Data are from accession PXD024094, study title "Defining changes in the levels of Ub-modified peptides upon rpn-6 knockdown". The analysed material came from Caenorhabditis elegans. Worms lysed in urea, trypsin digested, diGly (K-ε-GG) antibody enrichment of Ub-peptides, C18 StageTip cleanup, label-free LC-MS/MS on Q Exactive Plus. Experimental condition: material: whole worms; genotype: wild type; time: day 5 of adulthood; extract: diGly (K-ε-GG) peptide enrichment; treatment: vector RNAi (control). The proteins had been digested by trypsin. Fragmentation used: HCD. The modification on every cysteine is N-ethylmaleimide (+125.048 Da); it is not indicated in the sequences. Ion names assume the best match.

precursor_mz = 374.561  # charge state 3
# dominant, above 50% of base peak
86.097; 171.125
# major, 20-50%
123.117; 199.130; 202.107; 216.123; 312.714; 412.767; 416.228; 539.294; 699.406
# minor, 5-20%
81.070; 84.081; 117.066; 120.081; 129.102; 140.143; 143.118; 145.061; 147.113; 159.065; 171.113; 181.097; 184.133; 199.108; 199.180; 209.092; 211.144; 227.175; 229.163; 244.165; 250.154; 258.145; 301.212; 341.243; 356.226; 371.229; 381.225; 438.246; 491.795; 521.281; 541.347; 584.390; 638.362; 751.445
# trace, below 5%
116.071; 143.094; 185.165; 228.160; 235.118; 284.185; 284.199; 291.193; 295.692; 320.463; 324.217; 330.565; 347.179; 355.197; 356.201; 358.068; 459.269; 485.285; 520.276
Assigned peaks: y1 = 147.11, y3 = 381.23, y4 = 438.25, y5 = 539.29, y6 = 638.36, y7 = 751.45, b2 = 145.06, b3 = 258.15, b4 = 371.23, y1-H2O = 129.10, y5-H2O = 521.28, a2 = 117.07, int. GLL = 284.20, int. VTGP = 355.20, immonium K-NH3 = 84.08, immonium L/I = 86.10
Assignment: SGLLLVTGPHK
Est. probability: 0.98
Modifications: none | Calculated mass: 1120.6604 Da | Matched intensity: 25% | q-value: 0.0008 | Protein: Large ribosomal subunit protein eL6 (rpl-6, P47991) | Organism: Caenorhabditis elegans | Measured neutral mass: 1120.661 Da | Termini: one end was not made by the enzyme